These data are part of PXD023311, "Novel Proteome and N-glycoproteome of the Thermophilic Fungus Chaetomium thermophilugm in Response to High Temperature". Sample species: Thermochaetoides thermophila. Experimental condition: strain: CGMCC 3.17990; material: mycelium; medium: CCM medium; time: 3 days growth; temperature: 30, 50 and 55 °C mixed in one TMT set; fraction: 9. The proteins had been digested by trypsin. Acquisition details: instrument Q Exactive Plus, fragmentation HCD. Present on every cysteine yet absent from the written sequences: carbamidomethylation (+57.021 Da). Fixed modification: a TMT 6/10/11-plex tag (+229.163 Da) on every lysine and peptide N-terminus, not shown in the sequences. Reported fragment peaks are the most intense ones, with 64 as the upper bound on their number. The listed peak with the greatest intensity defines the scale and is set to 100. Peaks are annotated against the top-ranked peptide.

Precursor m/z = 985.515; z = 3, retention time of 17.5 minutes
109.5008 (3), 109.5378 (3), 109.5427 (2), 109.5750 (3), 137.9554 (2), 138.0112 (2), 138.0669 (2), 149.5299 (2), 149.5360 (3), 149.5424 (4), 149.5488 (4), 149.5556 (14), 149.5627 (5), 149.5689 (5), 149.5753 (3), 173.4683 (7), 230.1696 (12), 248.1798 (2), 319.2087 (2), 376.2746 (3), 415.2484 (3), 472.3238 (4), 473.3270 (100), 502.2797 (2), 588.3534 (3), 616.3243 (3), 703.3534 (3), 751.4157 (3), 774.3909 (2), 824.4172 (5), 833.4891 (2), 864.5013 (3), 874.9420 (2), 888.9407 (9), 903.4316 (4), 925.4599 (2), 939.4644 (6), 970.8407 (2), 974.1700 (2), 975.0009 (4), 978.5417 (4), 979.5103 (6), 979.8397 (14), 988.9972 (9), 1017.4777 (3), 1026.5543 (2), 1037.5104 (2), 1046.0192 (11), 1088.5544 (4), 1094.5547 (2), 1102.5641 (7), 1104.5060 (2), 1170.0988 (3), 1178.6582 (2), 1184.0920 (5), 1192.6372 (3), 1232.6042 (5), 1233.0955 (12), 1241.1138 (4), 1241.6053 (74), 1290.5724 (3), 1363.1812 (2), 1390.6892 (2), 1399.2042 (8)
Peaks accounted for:
| m/z | ion |
|---|---|
| 376.27 | y1+ |
| 473.33 | y2+ |
| 588.35 | y3+ |
| 751.42 | y4+ |
| 864.50 | y5+ |
| 978.54 | y6+ |
| 1178.66 | y8+ |
| 1026.55 | y14++ |
| 1170.10 | y17++ |
| 415.25 | b2+ |
| 502.28 | b3+ |
| 616.32 | b4+ |
| 703.35 | b5+ |
| 774.39 | b6+ |
| 903.43 | b7+ |
| 1017.48 | b8+ |
| 1104.51 | b9+ |
| 1290.57 | b11+ |
| 824.42 | b12++ |
| 888.94 | b13++ |
| 939.46 | b14++ |
| 989.00 | b15++ |
| 1046.02 | b16++ |
| 1102.56 | b17++ |
| 1184.09 | b18++ |
| 1241.61 | b19++ |
| 1037.51 | b16-NH3++ |
| 1232.60 | b19-H2O++ |
| 1233.10 | b19-NH3++ |
| 979.51 | prec-H2O+++ |
| 979.84 | prec-NH3+++ |
| 230.17 | tag ion |
Best match: GQSNSAENSGEKETVNLYDPK (high)
Modifications: only the fixed ones | Theoretical neutral mass: 2953.5237 Da | Matched intensity: 75% | Protein: Sphingolipid delta(4)-desaturase (CTHT_0063770, G0SEH5) | Position in protein: 16-36 | Taxon: Chaetomium thermophilum